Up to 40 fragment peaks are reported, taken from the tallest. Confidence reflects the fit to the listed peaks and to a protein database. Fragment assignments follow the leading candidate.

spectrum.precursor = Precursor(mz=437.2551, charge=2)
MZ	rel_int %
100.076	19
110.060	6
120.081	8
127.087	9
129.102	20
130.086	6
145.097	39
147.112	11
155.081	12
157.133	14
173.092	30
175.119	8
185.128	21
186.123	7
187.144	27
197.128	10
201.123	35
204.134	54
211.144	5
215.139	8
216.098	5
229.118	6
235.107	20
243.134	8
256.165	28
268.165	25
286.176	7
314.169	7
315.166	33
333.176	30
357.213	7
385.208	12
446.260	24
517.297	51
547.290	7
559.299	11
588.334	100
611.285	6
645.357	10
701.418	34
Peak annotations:
| m/z | ion |
|---|---|
| 129.10 | y1-H2O |
| 130.09 | y1-NH3 |
| 145.10 | a2 |
| 147.11 | y1 |
| 155.08 | b2-H2O |
| 157.13 | int. IA-CO |
| 173.09 | b2 |
| 185.13 | int. IA |
| 186.12 | y2-H2O |
| 187.14 | int. TI-CO |
| 197.13 | int. TI-H2O |
| 204.13 | y2 |
| 215.14 | int. TI |
| 243.13 | int. LE |
| 256.17 | int. IAA |
| 268.17 | b3-H2O |
| 286.18 | b3 |
| 314.17 | int. ALE |
| 315.17 | y3-H2O |
| 333.18 | y3 |
| 357.21 | b4 |
| 385.21 | int. AALE |
| 446.26 | y4 |
| 517.30 | y5 |
| 588.33 | y6 |
| 701.42 | y7 |
Likeliest peptide: ATIAALEGK
Match confidence: 99%
Also possible: none found
Molecular formula: C38H68N10O13; Mass error: -1.2 ppm; Intensity explained: 80%; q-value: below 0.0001; From protein: Myosin motor domain-containing protein (DPMN_026642, A0A9D4RDQ0); Location: 1707-1715; Residues the ladder does not order: A1-T2

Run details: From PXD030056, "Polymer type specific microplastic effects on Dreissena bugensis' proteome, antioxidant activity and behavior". The specimen is from Dreissena rostriformis bugensis. Experimental condition: material: digestive gland. Digestion protease: trypsin. Source instrument: Q Exactive HF-X.